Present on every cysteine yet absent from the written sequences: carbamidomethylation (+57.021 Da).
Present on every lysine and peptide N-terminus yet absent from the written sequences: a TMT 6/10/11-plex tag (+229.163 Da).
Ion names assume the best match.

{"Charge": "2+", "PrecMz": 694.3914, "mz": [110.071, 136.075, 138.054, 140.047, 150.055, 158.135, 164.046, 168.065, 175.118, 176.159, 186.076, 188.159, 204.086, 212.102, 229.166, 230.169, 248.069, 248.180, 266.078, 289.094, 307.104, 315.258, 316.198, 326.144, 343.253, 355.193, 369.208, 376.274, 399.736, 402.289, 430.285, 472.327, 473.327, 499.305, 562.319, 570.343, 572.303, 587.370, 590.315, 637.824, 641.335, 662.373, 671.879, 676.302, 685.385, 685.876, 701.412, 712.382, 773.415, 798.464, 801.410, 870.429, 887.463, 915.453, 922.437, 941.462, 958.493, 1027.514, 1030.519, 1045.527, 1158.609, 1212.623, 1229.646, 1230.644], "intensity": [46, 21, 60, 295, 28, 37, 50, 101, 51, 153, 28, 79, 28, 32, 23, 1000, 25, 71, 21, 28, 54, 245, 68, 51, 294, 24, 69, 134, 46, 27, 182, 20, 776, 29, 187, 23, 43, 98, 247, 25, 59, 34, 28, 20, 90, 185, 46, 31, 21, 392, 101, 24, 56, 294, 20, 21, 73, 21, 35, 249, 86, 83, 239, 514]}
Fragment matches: y1 (376.274), y2 (473.327), y3 (587.370), y4 (701.412), y5 (798.464), y5++ (399.736), y6 (958.493), y7 (1045.527), b1 (343.253), b2 (430.285), b3 (590.315), b5 (801.410), b6 (915.453), y3-NH3 (570.343), y6-NH3 (941.462), y7-H2O (1027.514), b3-H2O (572.303), a1 (315.258), a2 (402.289), a3 (562.319), a5 (773.415), a6 (887.463), precursor-H2O++ (685.385), precursor-NH3++ (685.876), internal-PN (212.102), internal-SC (248.069), internal-PNN (326.144), tag ion (230.169)
Ranking:
- ISCPNNPK (0.99)
Formula: C54[13C]8H104N14[15N]2O17S | Theoretical neutral mass: 1386.7695 Da | Intensity explained: 66% | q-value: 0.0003 | Measured neutral mass: 1386.768 Da | Order taken from the database: none

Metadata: The sample was taken from Nematostella vectensis. Sample conditions: material: decellularized mesoglea (extracellular matrix). Digestion enzyme: trypsin. MS instrument: Q Exactive.